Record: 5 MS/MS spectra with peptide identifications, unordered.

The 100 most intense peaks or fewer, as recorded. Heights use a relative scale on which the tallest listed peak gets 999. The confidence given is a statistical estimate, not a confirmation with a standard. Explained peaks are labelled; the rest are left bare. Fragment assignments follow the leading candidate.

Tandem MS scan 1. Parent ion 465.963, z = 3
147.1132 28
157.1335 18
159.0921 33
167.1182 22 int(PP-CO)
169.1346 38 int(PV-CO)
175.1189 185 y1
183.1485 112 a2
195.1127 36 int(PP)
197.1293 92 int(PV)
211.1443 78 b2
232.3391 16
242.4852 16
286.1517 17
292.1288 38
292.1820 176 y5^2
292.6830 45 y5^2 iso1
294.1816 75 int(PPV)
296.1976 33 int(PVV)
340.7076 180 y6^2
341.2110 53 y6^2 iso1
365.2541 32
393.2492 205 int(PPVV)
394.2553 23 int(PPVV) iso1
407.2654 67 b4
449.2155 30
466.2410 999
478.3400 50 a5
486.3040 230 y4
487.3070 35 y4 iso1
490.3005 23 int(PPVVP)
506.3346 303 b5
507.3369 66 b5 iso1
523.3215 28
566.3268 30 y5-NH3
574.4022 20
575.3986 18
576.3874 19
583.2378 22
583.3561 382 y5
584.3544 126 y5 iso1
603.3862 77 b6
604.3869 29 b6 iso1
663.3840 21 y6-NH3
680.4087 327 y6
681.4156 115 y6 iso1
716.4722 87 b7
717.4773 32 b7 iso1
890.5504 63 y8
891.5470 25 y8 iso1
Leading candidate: LPPVVPLPPPTLR, very strong
Mods: none | Matched intensity: 72% | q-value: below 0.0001 | Protein match: Unconventional myosin-XVIIIa (MYO18A, Q92614)

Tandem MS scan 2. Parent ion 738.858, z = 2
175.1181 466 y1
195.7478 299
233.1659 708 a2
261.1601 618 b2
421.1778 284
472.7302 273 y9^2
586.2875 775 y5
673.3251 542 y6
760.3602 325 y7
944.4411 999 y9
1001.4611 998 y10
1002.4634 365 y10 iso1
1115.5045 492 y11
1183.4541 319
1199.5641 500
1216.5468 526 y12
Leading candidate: FLTNGPSSSPGQER, very strong
Mods: none | Matched intensity: 83% | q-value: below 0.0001 | Protein match: Myosin-14 (MYH14, Q7Z406)

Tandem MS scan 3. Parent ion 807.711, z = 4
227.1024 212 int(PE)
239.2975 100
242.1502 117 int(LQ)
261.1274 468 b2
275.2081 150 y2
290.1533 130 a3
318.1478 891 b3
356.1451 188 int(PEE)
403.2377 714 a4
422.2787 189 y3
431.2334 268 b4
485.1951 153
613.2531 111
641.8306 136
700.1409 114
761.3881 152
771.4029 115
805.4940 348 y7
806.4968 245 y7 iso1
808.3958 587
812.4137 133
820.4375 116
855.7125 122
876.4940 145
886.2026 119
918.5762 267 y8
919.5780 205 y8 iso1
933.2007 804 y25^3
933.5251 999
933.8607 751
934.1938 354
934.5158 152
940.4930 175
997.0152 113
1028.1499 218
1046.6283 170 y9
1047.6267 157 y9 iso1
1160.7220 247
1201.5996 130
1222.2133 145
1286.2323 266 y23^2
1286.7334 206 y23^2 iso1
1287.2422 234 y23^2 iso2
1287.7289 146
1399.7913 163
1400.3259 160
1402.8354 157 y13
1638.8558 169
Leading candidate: IM(ox)GIPEEEQMGLLRVISGVLQLGNIVFKK, strong
Mods: oxidation on M2 | Matched intensity: 51% | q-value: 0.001 | Protein match: Myosin-9 (MYH9, P35579)

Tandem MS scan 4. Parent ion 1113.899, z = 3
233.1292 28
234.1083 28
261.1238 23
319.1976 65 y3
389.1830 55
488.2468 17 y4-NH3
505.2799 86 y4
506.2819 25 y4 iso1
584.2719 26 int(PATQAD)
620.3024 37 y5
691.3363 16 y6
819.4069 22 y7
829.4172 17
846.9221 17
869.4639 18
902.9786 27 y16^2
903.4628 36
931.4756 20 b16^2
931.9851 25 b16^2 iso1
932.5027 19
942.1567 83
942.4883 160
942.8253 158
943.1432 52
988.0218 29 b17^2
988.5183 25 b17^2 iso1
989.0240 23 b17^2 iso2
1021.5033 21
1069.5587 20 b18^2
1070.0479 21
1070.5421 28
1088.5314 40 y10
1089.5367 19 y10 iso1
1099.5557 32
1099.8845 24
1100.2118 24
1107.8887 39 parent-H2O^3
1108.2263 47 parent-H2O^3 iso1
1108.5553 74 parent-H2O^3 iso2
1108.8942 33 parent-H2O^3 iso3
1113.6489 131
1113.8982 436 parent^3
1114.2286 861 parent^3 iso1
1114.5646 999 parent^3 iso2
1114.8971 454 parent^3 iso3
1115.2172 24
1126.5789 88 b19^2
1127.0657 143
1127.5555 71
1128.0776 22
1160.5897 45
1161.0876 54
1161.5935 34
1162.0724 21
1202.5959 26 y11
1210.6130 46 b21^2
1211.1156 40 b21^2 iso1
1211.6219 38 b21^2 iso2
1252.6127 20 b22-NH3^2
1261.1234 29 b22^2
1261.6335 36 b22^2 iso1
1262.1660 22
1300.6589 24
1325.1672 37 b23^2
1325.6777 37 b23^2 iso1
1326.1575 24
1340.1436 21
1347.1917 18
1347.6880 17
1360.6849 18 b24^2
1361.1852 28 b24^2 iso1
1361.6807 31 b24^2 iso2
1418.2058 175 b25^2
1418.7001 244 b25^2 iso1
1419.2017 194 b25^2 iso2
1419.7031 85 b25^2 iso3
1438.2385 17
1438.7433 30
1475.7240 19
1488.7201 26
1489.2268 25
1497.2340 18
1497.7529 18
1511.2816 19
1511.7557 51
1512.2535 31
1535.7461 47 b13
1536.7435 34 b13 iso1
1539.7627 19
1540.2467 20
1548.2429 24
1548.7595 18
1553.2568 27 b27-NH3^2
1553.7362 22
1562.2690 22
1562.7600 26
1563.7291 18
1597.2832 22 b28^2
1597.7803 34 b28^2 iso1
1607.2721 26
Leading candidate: TGLEDPERYLFVDRAVIYNPATQADWTAK, strong
Mods: none | Matched intensity: 71% | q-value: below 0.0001 | Protein match: Myosin-10 (MYH10, P35580)

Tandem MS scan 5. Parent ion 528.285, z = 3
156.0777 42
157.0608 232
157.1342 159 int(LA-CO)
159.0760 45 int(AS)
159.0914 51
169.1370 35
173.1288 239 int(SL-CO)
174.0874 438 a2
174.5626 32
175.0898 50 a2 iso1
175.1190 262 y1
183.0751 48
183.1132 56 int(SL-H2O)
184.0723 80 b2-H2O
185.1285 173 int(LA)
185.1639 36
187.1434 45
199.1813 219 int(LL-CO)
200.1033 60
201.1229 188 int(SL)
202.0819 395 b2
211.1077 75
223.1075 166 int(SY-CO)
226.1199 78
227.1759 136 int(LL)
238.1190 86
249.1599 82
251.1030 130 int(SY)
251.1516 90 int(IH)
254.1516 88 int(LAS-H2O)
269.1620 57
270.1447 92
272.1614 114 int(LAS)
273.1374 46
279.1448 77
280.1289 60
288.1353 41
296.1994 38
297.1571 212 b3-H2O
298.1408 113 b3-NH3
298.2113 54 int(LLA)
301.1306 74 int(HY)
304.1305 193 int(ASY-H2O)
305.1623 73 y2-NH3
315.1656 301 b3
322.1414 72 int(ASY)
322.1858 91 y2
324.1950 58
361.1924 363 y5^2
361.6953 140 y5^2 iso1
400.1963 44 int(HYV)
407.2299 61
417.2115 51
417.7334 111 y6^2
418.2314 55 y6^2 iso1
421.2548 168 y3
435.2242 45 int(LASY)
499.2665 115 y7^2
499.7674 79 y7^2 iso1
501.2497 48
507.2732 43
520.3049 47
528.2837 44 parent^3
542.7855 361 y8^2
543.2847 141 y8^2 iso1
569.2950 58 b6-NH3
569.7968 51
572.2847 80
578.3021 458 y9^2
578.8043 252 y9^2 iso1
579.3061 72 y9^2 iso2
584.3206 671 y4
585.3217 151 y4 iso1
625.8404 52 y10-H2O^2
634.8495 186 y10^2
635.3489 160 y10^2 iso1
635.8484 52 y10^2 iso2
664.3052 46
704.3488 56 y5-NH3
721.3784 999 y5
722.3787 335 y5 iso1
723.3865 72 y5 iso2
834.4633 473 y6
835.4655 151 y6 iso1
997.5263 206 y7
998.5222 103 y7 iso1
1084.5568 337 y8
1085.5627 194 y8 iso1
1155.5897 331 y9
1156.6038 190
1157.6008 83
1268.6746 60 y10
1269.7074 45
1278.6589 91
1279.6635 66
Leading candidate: NSLLASYIHYVFR, very strong
Mods: none | Matched intensity: 83% | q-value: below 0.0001 | Protein match: Dedicator of cytokinesis protein 7 (DOCK7, Q96N67)

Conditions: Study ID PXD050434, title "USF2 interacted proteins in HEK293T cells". Species of origin: Homo sapiens. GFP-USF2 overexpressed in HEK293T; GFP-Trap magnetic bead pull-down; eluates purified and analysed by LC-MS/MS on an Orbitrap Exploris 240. Sample conditions: strain: HEK293T; material: cells; genotype: overexpression of GFP-USF2; treatment: GFP-Trap pull-down (bait GFP-USF2); extract: GFP-Trap eluate. Digestion protease: trypsin. Instrument: Orbitrap Exploris 240, HCD.